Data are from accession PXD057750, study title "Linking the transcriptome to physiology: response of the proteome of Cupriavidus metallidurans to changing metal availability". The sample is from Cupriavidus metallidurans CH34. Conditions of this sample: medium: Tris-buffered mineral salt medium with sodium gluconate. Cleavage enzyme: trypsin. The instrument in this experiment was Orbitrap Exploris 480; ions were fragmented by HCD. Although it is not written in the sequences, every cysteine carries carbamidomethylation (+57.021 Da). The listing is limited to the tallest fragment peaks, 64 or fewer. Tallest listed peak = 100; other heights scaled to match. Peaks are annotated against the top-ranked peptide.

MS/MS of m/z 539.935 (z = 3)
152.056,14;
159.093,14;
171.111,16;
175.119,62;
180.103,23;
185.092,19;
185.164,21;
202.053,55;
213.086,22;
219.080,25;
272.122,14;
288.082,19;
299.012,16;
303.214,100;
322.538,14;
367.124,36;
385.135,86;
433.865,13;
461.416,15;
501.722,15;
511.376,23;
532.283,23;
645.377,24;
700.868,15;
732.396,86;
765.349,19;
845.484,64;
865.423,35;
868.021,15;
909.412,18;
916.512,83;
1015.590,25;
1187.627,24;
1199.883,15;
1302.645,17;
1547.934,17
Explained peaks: 175.119 (y1); 303.214 (y2); 532.283 (y4); 645.377 (y5); 732.396 (y6); 845.484 (y7); 916.512 (y8); 1015.590 (y9); 1187.627 (y11); 1302.645 (y12); 219.080 (b2); 171.111 (internal-VA); 185.092 (internal-PD-CO); 213.086 (internal-PD); 272.122 (internal-GDV); 288.082 (internal-DGD); 385.135 (internal-PDGD)
Interpretation: AM[Oxidation]PDGDVALSLNDKR, 0.99
Modified residues: oxidation on M2; Calculated mass: 1616.7828 Da; Matched intensity: 64%; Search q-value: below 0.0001; Protein match: Beta sliding clamp (dnaN, Q1LSI8); Position in protein: 82-96; Taxon: Cupriavidus metallidurans; Order not fixed by the main ion series: A1-M2, G5-D6, N12-D13